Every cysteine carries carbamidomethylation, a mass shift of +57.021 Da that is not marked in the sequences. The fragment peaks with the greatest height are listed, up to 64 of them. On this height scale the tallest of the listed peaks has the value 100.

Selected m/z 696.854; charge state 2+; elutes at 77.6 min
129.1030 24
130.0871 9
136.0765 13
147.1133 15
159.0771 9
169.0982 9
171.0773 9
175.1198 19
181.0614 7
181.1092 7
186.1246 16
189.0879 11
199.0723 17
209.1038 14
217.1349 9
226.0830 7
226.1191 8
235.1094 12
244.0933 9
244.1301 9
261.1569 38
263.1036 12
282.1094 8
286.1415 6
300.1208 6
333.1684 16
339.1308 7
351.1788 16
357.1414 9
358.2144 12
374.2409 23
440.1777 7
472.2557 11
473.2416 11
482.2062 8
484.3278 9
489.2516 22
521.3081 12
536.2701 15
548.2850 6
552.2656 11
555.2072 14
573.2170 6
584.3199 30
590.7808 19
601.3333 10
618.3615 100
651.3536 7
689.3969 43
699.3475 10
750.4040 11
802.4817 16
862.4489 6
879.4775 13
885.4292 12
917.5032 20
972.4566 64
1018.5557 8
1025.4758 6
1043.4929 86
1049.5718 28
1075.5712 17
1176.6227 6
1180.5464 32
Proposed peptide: ESTGTDLAPFLNK (prob. 99%)
Modified residues: none
Elemental formula: C61H97N15O22
Calculated monoisotopic mass: 1391.6933 Da
Share of listed intensity explained: 40%
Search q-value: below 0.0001
Assigned peaks:
129.1030 24 y1-H2O+
130.0871 9 y1-NH3+
136.0765 13 unknown
147.1133 15 y1+
159.0771 9 unknown
169.0982 9 unknown
171.0773 9 unknown
175.1198 19 unknown
181.0614 7 unknown
181.1092 7 unknown
186.1246 16 unknown
189.0879 11 a2+
199.0723 17 b2-H2O+
209.1038 14 unknown
217.1349 9 unknown
226.0830 7 unknown
226.1191 8 unknown
235.1094 12 unknown
244.0933 9 unknown
244.1301 9 y2-NH3+
261.1569 38 y2+
263.1036 12 unknown
282.1094 8 unknown
286.1415 6 unknown
300.1208 6 b3-H2O+
333.1684 16 unknown
339.1308 7 unknown
351.1788 16 unknown
357.1414 9 b4-H2O+
358.2144 12 internal-PFL
374.2409 23 y3+
440.1777 7 unknown
472.2557 11 internal-PFLN
473.2416 11 unknown
482.2062 8 unknown
484.3278 9 unknown
489.2516 22 unknown
521.3081 12 y4+
536.2701 15 unknown
548.2850 6 unknown
552.2656 11 unknown
555.2072 14 unknown
573.2170 6 b6-H2O+
584.3199 30 unknown
590.7808 19 unknown
601.3333 10 y5-NH3+
618.3615 100 y5+
651.3536 7 unknown
689.3969 43 y6+
699.3475 10 unknown
750.4040 11 unknown
802.4817 16 y7+
862.4489 6 unknown
879.4775 13 unknown
885.4292 12 unknown
917.5032 20 y8+
972.4566 64 unknown
1018.5557 8 y9+
1025.4758 6 unknown
1043.4929 86 unknown
1049.5718 28 unknown
1075.5712 17 y10+
1176.6227 6 y11+
1180.5464 32 unknown
Apparently also in the isolation window: NVHASWDVYFR (2+, m/z 697.34): y1+ 175.1198, b3+ 351.1788, y4+ 584.3199, y5+ 699.3475, y6+ 885.4292, y7+ 972.4566, y8+ 1043.4929, y9+ 1180.5464

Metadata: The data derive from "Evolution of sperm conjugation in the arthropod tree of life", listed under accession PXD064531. Enzyme used for proteolysis: trypsin. Instrument for these spectra: Orbitrap Fusion Lumos.